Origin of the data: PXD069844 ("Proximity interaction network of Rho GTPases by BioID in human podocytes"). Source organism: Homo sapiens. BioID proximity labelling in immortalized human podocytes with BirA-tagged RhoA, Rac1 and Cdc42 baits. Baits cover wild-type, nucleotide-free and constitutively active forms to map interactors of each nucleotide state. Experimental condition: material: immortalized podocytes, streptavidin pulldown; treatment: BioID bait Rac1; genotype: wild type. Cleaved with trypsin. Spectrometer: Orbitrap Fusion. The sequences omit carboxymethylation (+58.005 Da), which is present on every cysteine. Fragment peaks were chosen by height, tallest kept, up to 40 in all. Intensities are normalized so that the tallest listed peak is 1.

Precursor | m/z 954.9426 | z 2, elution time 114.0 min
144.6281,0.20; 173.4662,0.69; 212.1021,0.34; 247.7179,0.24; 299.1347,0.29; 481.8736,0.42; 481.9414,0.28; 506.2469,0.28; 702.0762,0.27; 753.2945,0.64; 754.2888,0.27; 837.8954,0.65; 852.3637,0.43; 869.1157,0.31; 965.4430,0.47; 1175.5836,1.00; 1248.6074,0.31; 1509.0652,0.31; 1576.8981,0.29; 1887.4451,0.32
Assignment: FSPNSSNPIIVSCGWDK - 90%
PTMs: only the fixed ones; Calculated monoisotopic mass: 1907.8724 Da; Intensity explained: 44%; Cleavages seen: 5 of 16; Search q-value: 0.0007; From protein: Small ribosomal subunit protein RACK1 (RACK1, P63244); Organism: Homo sapiens
Annotated peaks: internal SPN (299.1347) | y6 (753.2945) | y15++ (837.8954) | y7 (852.3637) | y8 (965.4430) | y10 (1175.5836)